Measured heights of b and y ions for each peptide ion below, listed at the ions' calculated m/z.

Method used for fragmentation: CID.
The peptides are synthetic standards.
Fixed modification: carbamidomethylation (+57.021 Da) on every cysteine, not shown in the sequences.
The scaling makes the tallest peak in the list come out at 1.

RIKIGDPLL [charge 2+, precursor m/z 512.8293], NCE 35
  893.5567; 0.02 b8
  780.4727; 0.03 b7
  683.4199; 0.94 b6
  627.3712; 0.02 y6
  568.3929; 0.03 b5
  457.2657; 0.06 y4
  447.2820; 1.00 b8++
  398.2874; 0.09 b3
  390.7400; 0.06 b7++
  342.2387; 0.32 y3
  270.1924; 0.03 b2
  245.1860; 0.03 y2

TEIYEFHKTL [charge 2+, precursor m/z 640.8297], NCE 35
  1050.5619; 0.36 y8
  1048.5098; 0.53 b8
  937.4778; 0.60 y7
  920.4149; 0.32 b7
  783.3560; 0.05 b6
  774.4145; 0.29 y6
  645.3719; 0.04 y5
  590.3058; 0.09 y9++
  575.2824; 1.00 b9++
  525.7845; 0.81 y8++
  524.7585; 0.13 b8++
  507.2449; 0.07 b4
  498.3035; 0.15 y4
  469.2425; 0.10 y7++
  460.7111; 0.16 b7++
  387.7109; 0.02 y6++
  361.2445; 0.25 y3
  344.1816; 0.29 b3
  233.1496; 0.17 y2
  231.0975; 0.54 b2

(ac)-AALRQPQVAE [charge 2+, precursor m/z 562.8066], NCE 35
  977.5527; 0.10 b9
  940.5211; 0.01 y8
  906.5156; 0.60 b8
  827.4370; 0.08 y7
  807.4471; 0.17 b7
  679.3886; 0.05 b6
  671.3359; 0.13 y6
  582.3358; 0.34 b5
  543.2773; 0.38 y5
  506.2827; 0.41 y9++
  489.2800; 1.00 b9++
  470.7642; 0.05 y8++
  454.2773; 0.85 b4
  446.2245; 0.02 y4
  404.2272; 0.09 b7++
  340.1979; 0.02 b6++
  318.1660; 0.04 y3
  298.1761; 0.02 b3
  219.0975; 0.21 y2
  185.0921; 0.03 b2